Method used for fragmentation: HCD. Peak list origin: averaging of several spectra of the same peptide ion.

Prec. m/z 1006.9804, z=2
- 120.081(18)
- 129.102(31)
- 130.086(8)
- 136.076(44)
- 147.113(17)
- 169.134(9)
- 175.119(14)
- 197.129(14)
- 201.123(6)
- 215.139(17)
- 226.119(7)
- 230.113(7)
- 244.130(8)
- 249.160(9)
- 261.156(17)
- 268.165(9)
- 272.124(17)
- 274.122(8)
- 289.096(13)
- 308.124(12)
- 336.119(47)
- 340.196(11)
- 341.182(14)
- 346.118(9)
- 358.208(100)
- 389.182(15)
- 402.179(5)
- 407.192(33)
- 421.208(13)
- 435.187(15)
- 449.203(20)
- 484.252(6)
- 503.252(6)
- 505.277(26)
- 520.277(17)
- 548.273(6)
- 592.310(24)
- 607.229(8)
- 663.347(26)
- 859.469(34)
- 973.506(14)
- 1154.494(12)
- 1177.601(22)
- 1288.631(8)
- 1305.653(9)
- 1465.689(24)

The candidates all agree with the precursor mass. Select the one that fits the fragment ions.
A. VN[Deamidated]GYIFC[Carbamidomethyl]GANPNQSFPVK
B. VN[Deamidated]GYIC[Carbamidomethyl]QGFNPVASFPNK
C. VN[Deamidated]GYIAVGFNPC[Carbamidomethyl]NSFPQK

Selected: B, VN[Deamidated]GYIC[Carbamidomethyl]QGFNPVASFPNK. Match counts for b and y ions: 5 for A, 15 for B and 5 for C.

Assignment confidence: very strong
Matched peaks:
m/z 120.081: immonium F
m/z 129.102: y1-H2O
m/z 130.086: y1-NH3
m/z 136.076: immonium Y
m/z 147.113: y1
m/z 169.134: internal PV-CO
m/z 197.129: internal PV
m/z 244.130: a3
m/z 261.156: y2
m/z 268.165: internal PVA
m/z 272.124: b3
m/z 274.122: internal IC[Carbamidomethyl]
m/z 289.096: internal C[Carbamidomethyl]Q
m/z 336.119: internal N[Deamidated]GY
m/z 340.196: y3-H2O
m/z 341.182: y3-NH3
m/z 346.118: internal C[Carbamidomethyl]QG
m/z 358.208: y3
m/z 402.179: internal IC[Carbamidomethyl]Q
m/z 407.192: a4
m/z 435.187: b4
m/z 449.203: internal N[Deamidated]GYI
m/z 505.277: y4
m/z 520.277: a5
m/z 548.273: b5
m/z 592.310: y5
m/z 663.347: y6
m/z 859.469: y8
m/z 973.506: y9
m/z 1154.494: b10
m/z 1177.601: y11
m/z 1288.631: y12-NH3
m/z 1305.653: y12
m/z 1465.689: y13